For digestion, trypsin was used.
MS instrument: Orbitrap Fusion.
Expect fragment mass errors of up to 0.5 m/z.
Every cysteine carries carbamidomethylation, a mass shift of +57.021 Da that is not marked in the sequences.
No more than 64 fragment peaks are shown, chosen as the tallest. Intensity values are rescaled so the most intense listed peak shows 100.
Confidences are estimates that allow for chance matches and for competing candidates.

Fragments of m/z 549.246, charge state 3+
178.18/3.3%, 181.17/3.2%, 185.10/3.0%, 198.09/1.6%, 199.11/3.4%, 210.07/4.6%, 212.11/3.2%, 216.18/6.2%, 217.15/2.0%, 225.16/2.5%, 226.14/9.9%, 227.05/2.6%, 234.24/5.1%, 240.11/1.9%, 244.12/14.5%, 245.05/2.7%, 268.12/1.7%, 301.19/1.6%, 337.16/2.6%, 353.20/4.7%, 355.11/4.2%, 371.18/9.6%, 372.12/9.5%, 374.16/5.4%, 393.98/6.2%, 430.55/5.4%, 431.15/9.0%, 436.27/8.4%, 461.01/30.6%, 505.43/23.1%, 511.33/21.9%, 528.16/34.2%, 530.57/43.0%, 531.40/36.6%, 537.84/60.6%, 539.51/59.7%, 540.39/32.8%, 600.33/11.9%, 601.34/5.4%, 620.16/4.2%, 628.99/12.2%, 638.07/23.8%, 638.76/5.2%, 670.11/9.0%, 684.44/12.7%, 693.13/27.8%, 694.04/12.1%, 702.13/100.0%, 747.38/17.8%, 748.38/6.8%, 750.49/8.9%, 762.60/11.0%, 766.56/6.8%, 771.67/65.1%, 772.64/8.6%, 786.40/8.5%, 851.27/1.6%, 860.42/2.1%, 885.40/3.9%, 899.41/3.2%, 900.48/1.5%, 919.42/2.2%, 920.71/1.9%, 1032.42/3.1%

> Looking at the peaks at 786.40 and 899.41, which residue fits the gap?
Gap of 113.01 observed, consistent with residue mass 113.08 for leucine or isoleucine (L/I).

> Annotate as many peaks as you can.
234.24 [y2 +SK]; 371.18 [y3 +H]; 600.33 [y5 +ND]; 747.38 [y6 +M(+15.99)]; 374.16 [y6^2]; 860.42 [y7 +I]; 431.15 [y7^2]; 638.07 [y10^2 +ERE]; 702.13 [y11^2 +Q]; 766.56 [y12^2 +E]; 511.33 [y12^3]; 244.12 [b2 +NE]; 786.40 [b6]; 899.41 [b7 +I]; 750.49 [b12^2]; 353.20 [y3-H2O]; 628.99 [y10-H2O^2]; 226.14 [b2-H2O]; 355.11 [b3-NH3]; 601.34 [y5 isotope]; 748.38 [y6 isotope]; 900.48 [b7 isotope]

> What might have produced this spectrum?
#1 NEQEREIM(+15.99)NDHSK	secure